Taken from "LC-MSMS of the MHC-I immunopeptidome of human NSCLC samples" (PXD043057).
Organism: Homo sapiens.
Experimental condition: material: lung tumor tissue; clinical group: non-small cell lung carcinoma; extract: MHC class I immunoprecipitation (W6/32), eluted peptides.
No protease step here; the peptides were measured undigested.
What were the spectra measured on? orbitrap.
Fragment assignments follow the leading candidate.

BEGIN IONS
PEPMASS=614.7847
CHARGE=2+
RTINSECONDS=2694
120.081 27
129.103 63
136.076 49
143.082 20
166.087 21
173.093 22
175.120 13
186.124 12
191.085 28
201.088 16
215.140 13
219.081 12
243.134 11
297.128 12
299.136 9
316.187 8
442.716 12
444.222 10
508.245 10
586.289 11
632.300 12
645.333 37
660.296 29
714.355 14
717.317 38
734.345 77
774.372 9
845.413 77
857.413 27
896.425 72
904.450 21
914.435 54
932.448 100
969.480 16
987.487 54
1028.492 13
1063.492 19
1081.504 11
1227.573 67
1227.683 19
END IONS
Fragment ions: 166.087 is y1; 297.128 is y2; 1028.492 is y9; 201.088 is b2; 444.222 is b4; 660.296 is b6; 717.317 is b7; 845.413 is b8; 932.448 is b9; 1063.492 is b10; 914.435 is b9-H2O; 173.093 is a2; 632.300 is a6; 904.450 is a9; 120.081 is imm. F
Possible identities: {"AESRSEGKSMF": "99%"}
Mods: none
Molecular formula: C50H81N15O19S
Precursor error: -0.4 ppm
Matched intensity: 41%
Bond coverage: 7 of 10
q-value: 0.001
Residues the ladder does not order: A1-E2, S3-R4, S5-E6